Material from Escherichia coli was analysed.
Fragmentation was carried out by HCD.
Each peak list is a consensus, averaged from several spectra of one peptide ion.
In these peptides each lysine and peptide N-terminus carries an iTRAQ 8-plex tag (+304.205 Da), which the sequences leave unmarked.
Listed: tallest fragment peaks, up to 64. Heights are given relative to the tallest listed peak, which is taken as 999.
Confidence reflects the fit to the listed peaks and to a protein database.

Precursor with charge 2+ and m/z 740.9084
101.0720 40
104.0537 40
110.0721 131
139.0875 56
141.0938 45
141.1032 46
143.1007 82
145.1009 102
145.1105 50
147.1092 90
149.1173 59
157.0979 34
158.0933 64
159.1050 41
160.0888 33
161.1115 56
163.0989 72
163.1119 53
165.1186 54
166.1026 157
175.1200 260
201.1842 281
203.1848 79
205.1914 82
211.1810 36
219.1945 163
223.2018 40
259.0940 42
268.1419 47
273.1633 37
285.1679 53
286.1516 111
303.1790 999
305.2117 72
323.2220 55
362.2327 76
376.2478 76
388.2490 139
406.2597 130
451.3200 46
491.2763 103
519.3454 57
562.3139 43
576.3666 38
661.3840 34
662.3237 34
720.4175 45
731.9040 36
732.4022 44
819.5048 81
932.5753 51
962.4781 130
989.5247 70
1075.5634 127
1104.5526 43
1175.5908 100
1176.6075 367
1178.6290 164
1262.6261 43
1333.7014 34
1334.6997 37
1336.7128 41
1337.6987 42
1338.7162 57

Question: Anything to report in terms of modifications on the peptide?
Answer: No.

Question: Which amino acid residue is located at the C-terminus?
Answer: R, that is, arginine.

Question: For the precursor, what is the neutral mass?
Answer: That works out to 1479.802 Da: (m/z − 1.00728) × 2.

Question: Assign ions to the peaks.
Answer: 175.1200 -> y1 +R | 303.1790 -> y2 +Q | 662.3237 -> y5 +IMD | 962.4781 -> y9 | 1075.5634 -> y10 +L | 406.2597 -> b1 +T | 519.3454 -> b2 +L | 576.3666 -> b3 +G | 720.4175 -> b5 +SG | 819.5048 -> b6 +V | 932.5753 -> b7 +I | 1178.6290 -> b9 +MD | 158.0933 -> y1-NH3 | 285.1679 -> y2-H2O | 286.1516 -> y2-NH3 | 731.9040 -> precursor-H2O^2+ | 732.4022 -> precursor-NH3^2+ | 157.0979 -> internal GV | 101.0720 -> Imm-Q | 104.0537 -> Imm-M | 305.2117 -> whole tag

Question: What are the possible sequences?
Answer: TLGSGVIMDQR
Match confidence: 99%
Other contenders: none

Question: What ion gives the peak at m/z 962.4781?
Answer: m/z 962.4781 is assigned as y9, that is, the last 9 residues (GSGVIMDQR), charge 1+.